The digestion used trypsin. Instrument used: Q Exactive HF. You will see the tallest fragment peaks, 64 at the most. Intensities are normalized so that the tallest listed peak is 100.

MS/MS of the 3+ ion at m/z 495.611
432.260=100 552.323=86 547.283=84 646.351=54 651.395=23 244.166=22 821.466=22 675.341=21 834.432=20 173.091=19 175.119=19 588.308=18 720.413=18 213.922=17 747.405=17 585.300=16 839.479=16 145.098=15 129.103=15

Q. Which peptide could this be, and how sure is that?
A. AGRPVAVSTVDGVTR
Est. probability: 99%

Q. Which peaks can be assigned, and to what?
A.
  175.12 y1
  432.26 y4
  547.28 y5
  646.35 y6
  747.41 y7
  834.43 y8
  552.32 b6
  651.40 b7
  839.48 b9
  720.41 b8-H2O
  821.47 b9-H2O

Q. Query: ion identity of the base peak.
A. The ion at m/z 432.260 is y4, corresponding to the last 4 residues (GVTR), charge 1+.

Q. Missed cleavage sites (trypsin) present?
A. No missed cleavages.